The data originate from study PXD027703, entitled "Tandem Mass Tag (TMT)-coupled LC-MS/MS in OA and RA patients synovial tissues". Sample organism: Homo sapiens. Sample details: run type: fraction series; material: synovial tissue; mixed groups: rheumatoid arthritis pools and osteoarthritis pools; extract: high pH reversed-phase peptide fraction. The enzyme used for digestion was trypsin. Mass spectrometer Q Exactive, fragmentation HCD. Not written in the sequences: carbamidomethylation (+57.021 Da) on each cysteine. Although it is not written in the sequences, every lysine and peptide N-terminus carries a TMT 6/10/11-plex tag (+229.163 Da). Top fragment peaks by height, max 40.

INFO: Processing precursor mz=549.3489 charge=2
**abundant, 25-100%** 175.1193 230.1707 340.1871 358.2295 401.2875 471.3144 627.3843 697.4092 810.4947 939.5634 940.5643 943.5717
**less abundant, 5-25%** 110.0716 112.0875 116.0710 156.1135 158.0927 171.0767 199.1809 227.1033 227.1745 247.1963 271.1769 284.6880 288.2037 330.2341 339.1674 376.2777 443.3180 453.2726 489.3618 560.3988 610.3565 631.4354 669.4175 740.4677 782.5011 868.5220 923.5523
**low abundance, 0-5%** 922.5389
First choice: QLPELIR
Assignment confidence: 80%
Runners-up: QLPEILR - 20%
Assignments for the leading candidate: 112.0875 is Imm-R-NH3, 158.0927 is y1-NH3, 175.1193 is y1, 199.1809 is int(LI-CO), 227.1033 is int(PE), 227.1745 is int(LI), 230.1707 is intact tag, 271.1769 is y2-NH3, 288.2037 is y2, 330.2341 is a1, 340.1871 is int(LPE), 358.2295 is b1, 401.2875 is y3, 443.3180 is a2, 453.2726 is int(LPEL), 471.3144 is b2, 610.3565 is y5-NH3, 627.3843 is y5, 669.4175 is a4, 697.4092 is b4, 740.4677 is y6, 782.5011 is a5, 810.4947 is b5